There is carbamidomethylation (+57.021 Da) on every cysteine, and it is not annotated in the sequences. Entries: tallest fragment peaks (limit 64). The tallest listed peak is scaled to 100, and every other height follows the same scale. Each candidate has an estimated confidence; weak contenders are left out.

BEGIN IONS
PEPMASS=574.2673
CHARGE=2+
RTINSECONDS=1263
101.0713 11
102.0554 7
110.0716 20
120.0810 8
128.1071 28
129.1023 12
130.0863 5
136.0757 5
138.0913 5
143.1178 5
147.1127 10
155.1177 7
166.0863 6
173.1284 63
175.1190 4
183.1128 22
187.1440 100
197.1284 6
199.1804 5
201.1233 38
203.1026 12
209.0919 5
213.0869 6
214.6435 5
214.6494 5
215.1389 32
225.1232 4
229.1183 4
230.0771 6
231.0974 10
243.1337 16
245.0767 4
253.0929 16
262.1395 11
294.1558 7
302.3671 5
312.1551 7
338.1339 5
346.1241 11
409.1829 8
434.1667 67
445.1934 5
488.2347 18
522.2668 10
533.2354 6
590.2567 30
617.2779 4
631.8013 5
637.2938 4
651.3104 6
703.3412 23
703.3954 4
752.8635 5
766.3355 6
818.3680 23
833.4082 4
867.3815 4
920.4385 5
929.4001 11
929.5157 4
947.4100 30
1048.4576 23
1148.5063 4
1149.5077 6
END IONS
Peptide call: VTEDLGVHDY
ID confidence: 99%
Modified residues: none
Formula: C50H74N12O19
Monoisotopic mass: 1146.5193 Da
Precursor error: +0.6 ppm
Intensity explained: 54%
Bond coverage: 7 of 9
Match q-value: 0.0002
Order not fixed by the main ion series: H8-Y10
Ion assignments:
mz,ion
434.1667,y3
533.2354,y4
590.2567,y5
703.3412,y6
818.3680,y7
947.4100,y8
1048.4576,y9
201.1233,b2
445.1934,b4
929.4001,y8-H2O
183.1128,b2-H2O
312.1551,b3-H2O
833.4082,b8-H2O
173.1284,a2
203.1026,internal TE-CO
213.0869,internal TE-H2O
229.1183,internal DL
231.0974,internal TE
245.0767,internal ED
253.0929,internal HD
294.1558,internal GVH
346.1241,internal TED
409.1829,internal GVHD
102.0554,imm E
110.0716,imm H
136.0757,imm Y

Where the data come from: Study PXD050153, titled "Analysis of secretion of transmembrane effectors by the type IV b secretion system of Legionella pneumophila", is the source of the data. Species of origin: Legionella pneumophila. Proteolytic enzyme: trypsin. The mass spectrometer used was Q Exactive, with HCD as the fragmentation method.